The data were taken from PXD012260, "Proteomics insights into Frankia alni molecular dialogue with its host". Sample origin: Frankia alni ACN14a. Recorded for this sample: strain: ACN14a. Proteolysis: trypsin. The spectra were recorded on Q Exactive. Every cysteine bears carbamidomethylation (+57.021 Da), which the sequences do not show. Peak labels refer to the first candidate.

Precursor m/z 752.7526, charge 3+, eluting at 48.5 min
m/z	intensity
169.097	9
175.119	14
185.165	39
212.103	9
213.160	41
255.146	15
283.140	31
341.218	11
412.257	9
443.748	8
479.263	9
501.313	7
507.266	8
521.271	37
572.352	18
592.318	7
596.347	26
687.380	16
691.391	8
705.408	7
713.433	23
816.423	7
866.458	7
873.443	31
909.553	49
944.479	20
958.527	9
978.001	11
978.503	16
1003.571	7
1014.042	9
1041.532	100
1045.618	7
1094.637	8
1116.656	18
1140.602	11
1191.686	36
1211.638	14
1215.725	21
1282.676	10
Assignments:
* 175.12 = y1+ +R
* 501.31 = y5+
* 572.35 = y6+ +A
* 687.38 = y7+ +D
* 816.42 = y8+ +E
* 873.44 = y9+ +G
* 944.48 = y10+ +A
* 1041.53 = y11+ +P
* 521.27 = y11++
* 1140.60 = y12+ +V
* 1211.64 = y13+ +A
* 1282.68 = y14+ +A
* 866.46 = y19++
* 958.53 = y21++ +AL
* 213.16 = b2+ +LV
* 341.22 = b3+ +Q
* 412.26 = b4+ +A
* 1045.62 = b11+
* 1116.66 = b12+ +A
* 1215.73 = b13+ +V
* 1014.04 = y22-NH3++
* 185.17 = a2+
* 169.10 = internal PA
Suggested sequence: LVQALALGAHAAVPAGEDAAAAIR
Assignment confidence: very strong, 99%
Monoisotopic mass: 2255.2386 Da; Mass error: -1.2 ppm; Cleavages seen: 15 of 23; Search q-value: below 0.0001; Measured neutral mass: 2255.236 Da